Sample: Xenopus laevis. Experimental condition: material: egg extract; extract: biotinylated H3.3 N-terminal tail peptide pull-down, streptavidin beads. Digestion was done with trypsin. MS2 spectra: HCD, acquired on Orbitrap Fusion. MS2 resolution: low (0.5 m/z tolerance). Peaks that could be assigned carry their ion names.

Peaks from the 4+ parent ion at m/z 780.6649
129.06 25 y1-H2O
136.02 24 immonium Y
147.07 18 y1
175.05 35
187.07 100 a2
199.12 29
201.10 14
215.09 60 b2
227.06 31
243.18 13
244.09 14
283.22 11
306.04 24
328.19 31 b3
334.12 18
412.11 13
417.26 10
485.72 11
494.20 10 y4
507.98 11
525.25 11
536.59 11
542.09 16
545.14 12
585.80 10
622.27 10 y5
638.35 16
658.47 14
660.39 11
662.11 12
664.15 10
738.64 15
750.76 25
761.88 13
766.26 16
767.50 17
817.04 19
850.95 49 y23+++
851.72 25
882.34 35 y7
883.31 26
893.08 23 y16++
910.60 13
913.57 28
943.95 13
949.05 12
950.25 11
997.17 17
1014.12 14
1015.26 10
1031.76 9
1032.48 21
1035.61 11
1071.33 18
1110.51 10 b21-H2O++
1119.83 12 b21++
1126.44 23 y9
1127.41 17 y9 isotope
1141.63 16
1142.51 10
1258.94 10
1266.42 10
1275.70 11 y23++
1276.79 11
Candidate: TIILEPGKEILQGDIGCNVEDPYKTFVK (high)
Modified residues: none
Chemical formula: C141H227N33O44S
Explained intensity: 38%
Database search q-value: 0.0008
Precursor neutral mass: 3118.630 Da